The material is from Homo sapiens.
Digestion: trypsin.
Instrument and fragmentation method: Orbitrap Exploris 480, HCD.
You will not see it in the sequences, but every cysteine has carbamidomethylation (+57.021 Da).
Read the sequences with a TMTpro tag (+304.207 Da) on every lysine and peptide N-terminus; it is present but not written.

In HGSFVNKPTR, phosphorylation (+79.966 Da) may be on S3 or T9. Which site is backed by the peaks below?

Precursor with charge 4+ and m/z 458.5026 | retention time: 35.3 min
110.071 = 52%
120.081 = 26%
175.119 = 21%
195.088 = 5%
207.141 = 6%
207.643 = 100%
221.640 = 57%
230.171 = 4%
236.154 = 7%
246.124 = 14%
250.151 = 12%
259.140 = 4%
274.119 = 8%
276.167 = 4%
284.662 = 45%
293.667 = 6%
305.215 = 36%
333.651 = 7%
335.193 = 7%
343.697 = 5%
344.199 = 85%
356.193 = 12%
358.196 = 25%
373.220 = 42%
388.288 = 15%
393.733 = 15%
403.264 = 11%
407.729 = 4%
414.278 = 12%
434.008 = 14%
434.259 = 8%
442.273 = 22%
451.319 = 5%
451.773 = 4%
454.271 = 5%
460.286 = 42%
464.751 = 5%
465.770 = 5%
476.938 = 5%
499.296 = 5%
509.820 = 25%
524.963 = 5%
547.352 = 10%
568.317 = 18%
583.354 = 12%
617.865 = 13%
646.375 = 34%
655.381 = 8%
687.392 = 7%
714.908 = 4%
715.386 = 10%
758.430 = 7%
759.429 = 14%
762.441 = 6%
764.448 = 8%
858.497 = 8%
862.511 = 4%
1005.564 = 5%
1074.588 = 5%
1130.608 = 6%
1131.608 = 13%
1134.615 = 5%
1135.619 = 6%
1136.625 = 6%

Placement on S3 fits y3 at 373.220, y5²⁺ at 460.286 and y6²⁺ at 509.820; placement on T9 does not. HGS(ph)FVNKPTR, with S3 as the site.

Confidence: very high
Annotation: H immonium = 110.071, F immonium = 120.081, y1 = 175.119, b1²⁺ = 221.640, b2²⁺ = 250.151, y2-NH3 = 259.140, y2 = 276.167, b3-H3PO4²⁺ = 284.662, cleaved tag = 305.215, b3²⁺ = 333.651, y3-NH3 = 356.193, b4-H3PO4²⁺ = 358.196, y3 = 373.220, y4²⁺ = 403.264, b5-H3PO4²⁺ = 407.729, a1 = 414.278, parent-H3PO4⁴⁺ = 434.008, parent-H3PO4⁴⁺+i = 434.259, b1 = 442.273, y5-NH3²⁺ = 451.773, y5²⁺ = 460.286, b6-H3PO4²⁺ = 464.751, b2 = 499.296, y6²⁺ = 509.820, int NK = 547.352, b3-H3PO4 = 568.317, y7²⁺ = 583.354, y8-H3PO4²⁺ = 617.865, y9-H3PO4²⁺ = 646.375, b4-H3PO4 = 715.386